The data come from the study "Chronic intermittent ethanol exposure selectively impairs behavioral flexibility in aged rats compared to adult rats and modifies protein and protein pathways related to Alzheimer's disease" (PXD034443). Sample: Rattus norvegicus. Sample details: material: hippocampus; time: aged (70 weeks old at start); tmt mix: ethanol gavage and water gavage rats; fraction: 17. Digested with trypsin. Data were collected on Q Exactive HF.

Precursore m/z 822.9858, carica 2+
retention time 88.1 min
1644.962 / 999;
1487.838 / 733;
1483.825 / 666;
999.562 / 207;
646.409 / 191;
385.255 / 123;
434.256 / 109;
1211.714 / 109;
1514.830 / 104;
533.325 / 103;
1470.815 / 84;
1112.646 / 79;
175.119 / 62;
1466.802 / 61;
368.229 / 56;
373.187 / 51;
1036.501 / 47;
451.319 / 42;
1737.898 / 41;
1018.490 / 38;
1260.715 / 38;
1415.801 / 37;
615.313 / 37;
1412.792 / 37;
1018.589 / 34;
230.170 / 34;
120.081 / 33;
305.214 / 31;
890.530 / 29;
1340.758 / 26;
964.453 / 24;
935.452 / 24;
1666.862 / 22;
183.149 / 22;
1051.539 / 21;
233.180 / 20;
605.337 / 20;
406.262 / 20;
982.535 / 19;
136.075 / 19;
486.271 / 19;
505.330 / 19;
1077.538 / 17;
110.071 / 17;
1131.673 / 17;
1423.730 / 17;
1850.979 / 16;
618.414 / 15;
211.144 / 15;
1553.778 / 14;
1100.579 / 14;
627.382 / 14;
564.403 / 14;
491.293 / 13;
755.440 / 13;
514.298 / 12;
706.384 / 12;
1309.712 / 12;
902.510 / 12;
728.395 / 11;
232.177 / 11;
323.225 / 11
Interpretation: [TMTpro]-EVLPFQLEPIR, probability 0.99
Calculated monoisotopic mass: 1643.9571 Da
Mass error: -0.1 ppm
Bonds covered: 9 of 10
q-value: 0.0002
From protein: Rabenosyn, RAB effector (Rbsn, D3ZL11)
Position in protein: 552-562
Fragment annotation:
mz,ion
120.081,F immonium
175.119,y1
305.214,whole tag
368.229,y3-NH3
373.187,PFQ internal
385.255,y3
406.262,a1
434.256,b1
486.271,LPFQ internal
505.330,a2
514.298,y4
533.325,b2
615.313,PFQLE internal
618.414,a3
627.382,y5
646.409,b3
755.440,y6
890.530,b5
902.510,y7
982.535,y8-NH3
999.562,y8
1018.589,b6
1112.646,y9
1131.673,b7
1211.714,y10
1260.715,b8
1644.962,precursor